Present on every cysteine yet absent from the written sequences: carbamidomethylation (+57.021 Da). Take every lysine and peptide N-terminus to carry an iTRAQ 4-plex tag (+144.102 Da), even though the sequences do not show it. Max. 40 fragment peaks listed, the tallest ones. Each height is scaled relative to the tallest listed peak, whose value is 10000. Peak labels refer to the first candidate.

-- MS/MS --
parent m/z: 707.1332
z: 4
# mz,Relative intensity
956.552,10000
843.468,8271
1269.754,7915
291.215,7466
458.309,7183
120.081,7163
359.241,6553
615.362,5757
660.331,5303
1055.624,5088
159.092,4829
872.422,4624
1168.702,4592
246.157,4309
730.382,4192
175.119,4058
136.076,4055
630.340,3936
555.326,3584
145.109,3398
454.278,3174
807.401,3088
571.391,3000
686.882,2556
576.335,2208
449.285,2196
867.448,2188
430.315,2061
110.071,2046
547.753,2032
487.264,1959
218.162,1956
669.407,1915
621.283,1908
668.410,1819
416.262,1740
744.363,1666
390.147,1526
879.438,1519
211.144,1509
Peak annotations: 291.215 [y(1)], 359.241 [a(2)], 246.157 [a(1)], 136.076 [immonium Y], 630.340 [b(8)++], 555.326 [y(3)], 145.109 [whole tag], 454.278 [y(2)], 686.882 [b(9)++], 668.410 [y(4)]
Sequence: ELDDKLEQLVNQTDDLLTYK
Confidence: 90%
Modified residues: only the fixed ones
Calculated monoisotopic mass: 2824.5071 Da
Precursor mass error: -1.2 ppm
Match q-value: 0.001
Source protein: Tektin-1 (Tekt1, Q9DAJ2)
Position in protein: 76-95
Neutral mass: 2824.504 Da
Order not shown by the fragments: E1-Q8, V10-L16

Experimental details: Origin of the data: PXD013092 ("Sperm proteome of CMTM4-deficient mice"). The sample was taken from Mus musculus. Conditions of this sample: material: sperm; itraq mix: Cmtm4 knockout and wild type. The enzyme used for digestion was trypsin. MS instrument: Q Exactive.